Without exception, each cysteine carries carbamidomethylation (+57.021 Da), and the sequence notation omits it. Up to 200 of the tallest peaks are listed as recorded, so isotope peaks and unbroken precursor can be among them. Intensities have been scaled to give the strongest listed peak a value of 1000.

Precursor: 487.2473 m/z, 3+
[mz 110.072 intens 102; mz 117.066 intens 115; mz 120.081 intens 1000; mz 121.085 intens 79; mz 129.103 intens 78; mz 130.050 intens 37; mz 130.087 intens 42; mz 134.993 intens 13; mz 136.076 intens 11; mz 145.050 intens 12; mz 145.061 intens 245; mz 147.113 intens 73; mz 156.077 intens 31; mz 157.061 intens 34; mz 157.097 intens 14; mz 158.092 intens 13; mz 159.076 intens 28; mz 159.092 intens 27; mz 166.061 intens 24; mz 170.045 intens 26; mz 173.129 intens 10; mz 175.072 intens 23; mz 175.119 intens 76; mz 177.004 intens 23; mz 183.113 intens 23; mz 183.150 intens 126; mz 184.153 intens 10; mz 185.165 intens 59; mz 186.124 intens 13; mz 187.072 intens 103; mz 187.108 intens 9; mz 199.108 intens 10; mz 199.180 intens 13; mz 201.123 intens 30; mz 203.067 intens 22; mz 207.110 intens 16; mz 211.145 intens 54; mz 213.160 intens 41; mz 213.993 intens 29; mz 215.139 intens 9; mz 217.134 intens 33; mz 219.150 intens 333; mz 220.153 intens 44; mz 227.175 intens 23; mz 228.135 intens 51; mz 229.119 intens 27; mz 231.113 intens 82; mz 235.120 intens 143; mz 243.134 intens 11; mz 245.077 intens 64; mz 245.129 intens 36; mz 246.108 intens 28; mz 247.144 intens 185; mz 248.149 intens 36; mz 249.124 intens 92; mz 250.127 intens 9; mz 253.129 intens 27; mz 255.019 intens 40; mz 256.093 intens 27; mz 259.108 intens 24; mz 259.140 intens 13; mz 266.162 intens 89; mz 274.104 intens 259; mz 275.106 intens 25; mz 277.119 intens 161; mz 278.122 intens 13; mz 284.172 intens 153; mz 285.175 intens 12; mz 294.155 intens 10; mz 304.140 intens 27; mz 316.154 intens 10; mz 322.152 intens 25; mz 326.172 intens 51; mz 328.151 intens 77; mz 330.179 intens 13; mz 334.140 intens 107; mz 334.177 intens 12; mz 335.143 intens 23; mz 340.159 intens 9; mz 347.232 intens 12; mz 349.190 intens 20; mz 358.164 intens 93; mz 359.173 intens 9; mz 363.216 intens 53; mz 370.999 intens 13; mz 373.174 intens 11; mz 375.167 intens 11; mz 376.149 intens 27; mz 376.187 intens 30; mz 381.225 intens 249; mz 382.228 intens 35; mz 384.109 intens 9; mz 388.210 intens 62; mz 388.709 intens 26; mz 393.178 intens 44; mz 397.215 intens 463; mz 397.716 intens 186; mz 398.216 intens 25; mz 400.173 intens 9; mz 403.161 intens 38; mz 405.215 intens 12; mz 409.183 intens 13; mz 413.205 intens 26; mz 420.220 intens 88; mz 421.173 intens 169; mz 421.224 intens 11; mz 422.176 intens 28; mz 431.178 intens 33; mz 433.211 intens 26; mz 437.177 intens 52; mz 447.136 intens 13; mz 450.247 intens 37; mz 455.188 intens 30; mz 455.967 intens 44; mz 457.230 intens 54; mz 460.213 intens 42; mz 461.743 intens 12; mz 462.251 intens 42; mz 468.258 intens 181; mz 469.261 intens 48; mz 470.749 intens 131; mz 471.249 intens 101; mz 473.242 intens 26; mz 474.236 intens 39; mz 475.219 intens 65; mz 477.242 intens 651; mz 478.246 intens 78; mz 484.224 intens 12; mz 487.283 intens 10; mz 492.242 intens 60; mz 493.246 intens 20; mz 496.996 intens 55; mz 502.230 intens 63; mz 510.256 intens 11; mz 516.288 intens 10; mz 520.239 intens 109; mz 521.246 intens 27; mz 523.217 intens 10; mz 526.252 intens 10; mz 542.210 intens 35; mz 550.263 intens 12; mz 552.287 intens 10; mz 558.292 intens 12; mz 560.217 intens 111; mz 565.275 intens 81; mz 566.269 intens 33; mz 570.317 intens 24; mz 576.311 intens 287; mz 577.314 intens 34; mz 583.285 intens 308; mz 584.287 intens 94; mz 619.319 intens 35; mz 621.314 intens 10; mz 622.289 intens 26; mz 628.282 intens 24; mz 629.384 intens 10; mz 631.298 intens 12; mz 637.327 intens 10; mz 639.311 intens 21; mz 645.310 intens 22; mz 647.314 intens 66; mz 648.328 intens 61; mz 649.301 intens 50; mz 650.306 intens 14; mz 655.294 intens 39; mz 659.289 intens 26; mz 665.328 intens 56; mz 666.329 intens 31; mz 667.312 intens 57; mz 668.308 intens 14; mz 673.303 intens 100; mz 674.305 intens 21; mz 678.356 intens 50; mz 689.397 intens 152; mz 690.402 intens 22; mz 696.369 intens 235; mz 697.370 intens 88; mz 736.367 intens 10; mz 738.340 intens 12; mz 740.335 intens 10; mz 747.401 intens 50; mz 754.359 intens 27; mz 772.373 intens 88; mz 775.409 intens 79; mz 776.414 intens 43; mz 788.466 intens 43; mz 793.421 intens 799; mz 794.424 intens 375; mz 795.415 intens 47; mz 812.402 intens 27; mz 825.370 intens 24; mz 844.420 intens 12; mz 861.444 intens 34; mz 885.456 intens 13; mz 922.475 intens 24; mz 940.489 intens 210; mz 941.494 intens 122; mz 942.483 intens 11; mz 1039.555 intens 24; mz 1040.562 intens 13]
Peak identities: 147.11 -> y1, 284.17 -> y2, 381.23 -> y3, 468.26 -> y4, 583.29 -> y5, 696.37 -> y6, 793.42 -> y7, 397.22 -> y7++, 940.49 -> y8, 470.75 -> y8++, 1039.56 -> y9, 145.06 -> b2, 274.10 -> b3, 421.17 -> b4, 520.24 -> b5, 667.31 -> b6, 129.10 -> y1-H2O, 130.09 -> y1-NH3, 266.16 -> y2-H2O, 363.22 -> y3-H2O, 450.25 -> y4-H2O, 565.28 -> y5-H2O, 678.36 -> y6-H2O, 775.41 -> y7-H2O, 388.21 -> y7-H2O++, 922.48 -> y8-H2O, 461.74 -> y8-H2O++, 256.09 -> b3-H2O, 403.16 -> b4-H2O, 502.23 -> b5-H2O, 649.30 -> b6-H2O, 117.07 -> a2, 246.11 -> a3, 393.18 -> a4, 639.31 -> a6, 159.08 -> internal GE-CO, 175.07 -> internal DS-CO, 183.15 -> internal PL-CO, 187.07 -> internal GE, 201.12 -> internal LD-CO, 203.07 -> internal DS, 211.15 -> internal PL, 217.13 -> internal FP-CO, 219.15 -> internal FV-CO, 229.12 -> internal LD, 235.12 -> internal PH, 245.13 -> internal FP, 247.14 -> internal FV, 249.12 -> internal EF-CO, 259.11 -> internal EF-H2O, 277.12 -> internal EF, 304.14 -> internal SPH-H2O, 322.15 -> internal SPH, 326.17 -> internal PLD, 334.14 -> internal GEF, 376.19 -> internal EFV, 413.21 -> internal PLDS, 433.21 -> internal GEFV, 437.18 -> internal DSPH, 473.24 -> internal FPLD, 510.26 -> internal PLDSP, 647.31 -> internal PLDSPH, 110.07 -> immonium H, 120.08 -> immonium F, 121.09 -> immonium F iso1, 184.15 -> internal PL-CO iso1, 220.15 -> internal FV-CO iso1, 248.15 -> internal FV iso1, 250.13 -> internal EF-CO iso1, 275.11 -> b3 iso1, 278.12 -> internal EF iso1, 285.18 -> y2 iso1, 335.14 -> internal GEF iso1, 382.23 -> y3 iso1, 388.71 -> y7-H2O++ iso1, 397.72 -> y7++ iso1, 398.22 -> y7++ iso2, 422.18 -> b4 iso1, 469.26 -> y4 iso1, 471.25 -> y8++ iso1, 521.25 -> b5 iso1, 584.29 -> y5 iso1, 650.31 -> b6-H2O iso1, 697.37 -> y6 iso1, 776.41 -> y7-H2O iso1, 794.42 -> y7 iso1, 941.49 -> y8 iso1, 1040.56 -> y9 iso1
Candidate sequences:
#1 SGEFVFPLDSPHK | secure
Theoretical neutral mass: 1458.7143 Da | Precursor error: +3.9 ppm | Source protein: N(6)-adenine-specific methyltransferase METTL4 (METTL4, Q8N3J2) | Taxon: Homo sapiens | Observed mass: 1458.720 Da | Order not shown by the fragments: S1-G2

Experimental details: Origin (species): Homo sapiens. The fragmentation method was HCD.